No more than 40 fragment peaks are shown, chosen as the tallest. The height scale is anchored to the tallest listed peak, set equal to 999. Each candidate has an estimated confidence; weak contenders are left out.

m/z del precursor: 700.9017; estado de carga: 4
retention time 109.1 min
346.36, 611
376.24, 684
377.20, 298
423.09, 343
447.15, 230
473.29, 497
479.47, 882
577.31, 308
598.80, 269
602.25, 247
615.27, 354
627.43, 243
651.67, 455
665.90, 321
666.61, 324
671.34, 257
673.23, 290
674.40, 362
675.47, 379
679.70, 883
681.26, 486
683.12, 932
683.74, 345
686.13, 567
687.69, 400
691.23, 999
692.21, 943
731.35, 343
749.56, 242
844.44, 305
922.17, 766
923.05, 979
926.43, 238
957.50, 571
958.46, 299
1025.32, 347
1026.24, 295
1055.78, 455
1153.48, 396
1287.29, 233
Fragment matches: 376.24 -> y1 +K(tmt); 447.15 -> y2 +A; 691.23 -> y4 +PF; 346.36 -> y4++; 922.17 -> y15++; 731.35 -> b4; 844.44 -> b5 +I; 957.50 -> b6 +I; 1055.78 -> b17++; 673.23 -> y4-H2O; 1153.48 -> y8-H2O; 958.46 -> b6 iso1
Suggested sequence: (tmt)-QLIFIIPGNPGYSAFYVPFAK(tmt)
Match confidence: strong, 90%
Alternatives: none
Modified residues: a TMT 6/10/11-plex tag on the N-terminus and a TMT 6/10/11-plex tag on K21 | Chemical formula: C133[13C]8H208N26[15N]2O31 | Precursor mass error: +0.3 ppm | Source protein: Lipid droplet-associated hydrolase (Ldah, Q8BVA5) | Residues: 45-65 | Neutral mass: 2799.578 Da

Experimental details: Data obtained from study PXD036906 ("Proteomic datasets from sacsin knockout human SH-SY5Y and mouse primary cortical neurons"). Species sampled: Mus musculus. enzyme=trypsin. The peptide ions were fragmented by CID. Fragment m/z values are accurate only to about 0.5.